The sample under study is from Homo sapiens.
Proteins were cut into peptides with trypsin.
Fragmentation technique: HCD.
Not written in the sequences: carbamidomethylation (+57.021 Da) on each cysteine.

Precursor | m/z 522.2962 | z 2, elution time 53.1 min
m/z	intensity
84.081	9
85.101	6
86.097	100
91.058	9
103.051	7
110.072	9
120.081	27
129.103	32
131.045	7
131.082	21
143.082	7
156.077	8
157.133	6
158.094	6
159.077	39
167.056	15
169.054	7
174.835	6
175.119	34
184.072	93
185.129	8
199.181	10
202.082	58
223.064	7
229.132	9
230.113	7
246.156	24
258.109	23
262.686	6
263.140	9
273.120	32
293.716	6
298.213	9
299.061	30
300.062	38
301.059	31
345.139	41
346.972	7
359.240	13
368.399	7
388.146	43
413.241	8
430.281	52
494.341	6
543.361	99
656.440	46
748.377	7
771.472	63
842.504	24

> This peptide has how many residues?
Its length is 10 residues.

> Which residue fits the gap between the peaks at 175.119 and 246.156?
The gap equals 71.037 and corresponds to alanine (A), which has a residue mass of 71.037.

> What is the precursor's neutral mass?
1042.578 Da, i.e. (m/z − 1.00728) × 2.

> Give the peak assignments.
175.119 y1 +R, 246.156 y2 +A, 359.240 y3 +L, 430.281 y4 +A, 543.361 y5 +I, 656.440 y6 +I, 771.472 y7 +D, 842.504 y8 +A, 131.045 b1 +(carb)-S, 202.082 b2 +A, 273.120 b3 +A, 388.146 b4 +D, 158.094 y1-NH3, 229.132 y2-NH3, 413.241 y8-NH3^2, 184.072 b2-H2O, 103.051 a1, 143.082 internal AA, 157.133 internal IA-CO, 185.129 internal IA, 258.109 internal AAD, 298.213 internal IIA, 86.097 Imm-L/I

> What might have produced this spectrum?
- (carb)-SAADIIALAR, 0.99

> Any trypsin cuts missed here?
No missed cleavages.

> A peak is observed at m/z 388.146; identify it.
For m/z 388.146, the assignment is b4: the first 4 residues (SAAD), charge 1+.

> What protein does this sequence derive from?
Dihydropyrimidinase-related protein 1 (CRMP1, Q14194), residues 259 to 268.